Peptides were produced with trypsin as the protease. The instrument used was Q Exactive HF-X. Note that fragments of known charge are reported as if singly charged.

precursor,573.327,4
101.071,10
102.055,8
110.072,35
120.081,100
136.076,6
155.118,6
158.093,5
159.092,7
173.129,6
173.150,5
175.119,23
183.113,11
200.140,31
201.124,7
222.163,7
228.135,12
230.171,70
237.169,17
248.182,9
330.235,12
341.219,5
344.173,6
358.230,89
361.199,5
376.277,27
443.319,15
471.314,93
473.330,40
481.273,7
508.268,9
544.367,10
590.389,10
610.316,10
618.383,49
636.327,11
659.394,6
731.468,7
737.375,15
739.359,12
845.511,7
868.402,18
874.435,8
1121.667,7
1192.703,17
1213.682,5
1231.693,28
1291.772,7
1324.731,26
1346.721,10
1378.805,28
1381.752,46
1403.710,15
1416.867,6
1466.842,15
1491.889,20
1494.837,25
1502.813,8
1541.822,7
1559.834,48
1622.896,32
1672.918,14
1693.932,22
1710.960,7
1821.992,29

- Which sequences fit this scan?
  [+229.1629]-QIFLGGVDK[+229.1629]HTQFWR (near certain)

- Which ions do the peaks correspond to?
  - 120.081: immonium F
- 471.314: b2
- 358.230: b1
- 230.171: tag ion
- 618.383: b3
- 1559.834: y11
- 110.072: immonium H
- 1231.693: y7
- 175.119: y1
- 443.319: a2
- 737.375: y5
- 1672.918: y12
- 228.135: int LGG
- 330.235: a1
- 636.327: y4
- 1346.721: y8
- 101.071: immonium Q
- 590.389: a3
- 508.268: y3
- 1502.813: y10
- 874.435: y6
- 159.092: immonium W
- 731.468: b4
- 1541.822: y11-H2O
- 845.511: b6
- 1416.867: b9
- 344.173: y2-NH3
- 1213.682: y7-H2O
- 361.199: y2
- 158.093: y1-NH3

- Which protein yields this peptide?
  ADP/ATP translocase 3 (SLC25A6, P12236), residues 97 to 111.

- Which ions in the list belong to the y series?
  y1, y2, y3, y4, y5, y6, y7, y8, y10, y11 and y12.

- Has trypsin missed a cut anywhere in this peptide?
  1, located after K9.

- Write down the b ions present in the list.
  b1, b2, b3, b4, b6 and b9.